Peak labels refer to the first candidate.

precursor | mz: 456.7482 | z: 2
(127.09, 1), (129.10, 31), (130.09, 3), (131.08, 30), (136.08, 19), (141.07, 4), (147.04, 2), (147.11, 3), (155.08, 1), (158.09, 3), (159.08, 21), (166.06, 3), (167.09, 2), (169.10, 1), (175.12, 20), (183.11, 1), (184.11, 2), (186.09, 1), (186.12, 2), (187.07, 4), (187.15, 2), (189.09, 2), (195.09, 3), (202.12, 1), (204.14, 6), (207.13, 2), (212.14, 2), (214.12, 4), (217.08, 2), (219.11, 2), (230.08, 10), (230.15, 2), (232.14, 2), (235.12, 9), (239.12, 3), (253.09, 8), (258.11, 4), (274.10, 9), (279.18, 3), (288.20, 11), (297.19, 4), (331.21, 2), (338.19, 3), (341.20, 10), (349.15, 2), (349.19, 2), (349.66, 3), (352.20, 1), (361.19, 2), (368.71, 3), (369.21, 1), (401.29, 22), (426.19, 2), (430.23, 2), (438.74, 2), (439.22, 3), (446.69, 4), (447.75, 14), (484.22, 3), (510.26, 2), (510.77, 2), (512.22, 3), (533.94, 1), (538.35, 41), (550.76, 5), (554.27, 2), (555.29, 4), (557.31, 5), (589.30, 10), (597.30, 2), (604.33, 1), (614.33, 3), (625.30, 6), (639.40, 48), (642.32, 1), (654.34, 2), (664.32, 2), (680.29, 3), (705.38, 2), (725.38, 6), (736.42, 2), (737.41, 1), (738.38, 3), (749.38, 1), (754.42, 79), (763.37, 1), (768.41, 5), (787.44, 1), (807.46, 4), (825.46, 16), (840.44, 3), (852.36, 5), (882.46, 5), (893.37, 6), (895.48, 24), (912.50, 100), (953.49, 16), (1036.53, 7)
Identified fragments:
- a2, 131.08
- b2-H2O, 141.07
- y1-NH3, 158.09
- b2, 159.08
- y1, 175.12
- internal AD, 187.07
- internal DT-CO, 189.09
- internal DT, 217.08
- internal TH, 239.12
- b3, 274.10
- y2, 288.20
- y6-H2O++, 368.71
- y3, 401.29
- p-H2O++, 447.75
- y4, 538.35
- a6, 597.30
- b6, 625.30
- y5, 639.40
- b7, 738.38
- y6, 754.42
- y7-H2O, 807.46
- y7, 825.46
Suggested sequence: SADTHLIR (0.99)
Modifications: none
Elemental formula: C38H65N13O13
Calculated mass: 911.4825 Da
Error: -0.7 ppm
Observed mass: 911.482 Da
Order taken from the database: none

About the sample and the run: Organism: Enterobacter cloacae. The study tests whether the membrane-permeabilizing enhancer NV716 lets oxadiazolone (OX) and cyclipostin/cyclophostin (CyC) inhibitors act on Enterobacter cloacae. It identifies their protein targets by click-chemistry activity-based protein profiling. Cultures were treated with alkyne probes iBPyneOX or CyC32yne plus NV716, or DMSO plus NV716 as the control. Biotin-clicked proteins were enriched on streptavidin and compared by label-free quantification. The sample: strain: ATCC 23355; material: cell lysate; extract: streptavidin enrichment of click-labelled proteins. Digestion protease: trypsin. The experiment used Q Exactive Plus as its mass spectrometer. The software merged each recognised isotope cluster into one peak at charge 1.